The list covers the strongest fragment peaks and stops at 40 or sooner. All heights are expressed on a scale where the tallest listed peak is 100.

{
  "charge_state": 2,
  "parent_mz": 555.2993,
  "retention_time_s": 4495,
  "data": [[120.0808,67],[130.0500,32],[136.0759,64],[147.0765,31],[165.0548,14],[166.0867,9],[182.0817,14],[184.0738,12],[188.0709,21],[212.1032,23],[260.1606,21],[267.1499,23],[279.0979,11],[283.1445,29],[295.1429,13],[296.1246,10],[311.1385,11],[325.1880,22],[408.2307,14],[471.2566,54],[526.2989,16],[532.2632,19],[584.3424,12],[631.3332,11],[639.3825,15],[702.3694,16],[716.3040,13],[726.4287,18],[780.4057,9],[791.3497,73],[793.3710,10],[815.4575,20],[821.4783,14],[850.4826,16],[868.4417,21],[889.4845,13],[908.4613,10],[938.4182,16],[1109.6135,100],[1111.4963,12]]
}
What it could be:
* FFLAVHGRY (99%)
Molecular formula: C55H76N14O11
Theoretical neutral mass: 1108.5818 Da
Intensity explained: 28%
Backbone bonds with an ion: 5 of 8
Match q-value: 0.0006
Peak annotations:
120.0808 → immonium F
136.0759 → immonium Y
182.0817 → y1
267.1499 → a2
295.1429 → b2
408.2307 → b3
532.2632 → y4
631.3332 → y5
702.3694 → y6
815.4575 → y7

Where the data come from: The analysed material came from Homo sapiens. No enzymatic digestion preceded the measurement of these peptides. Data acquired on Orbitrap Ascend.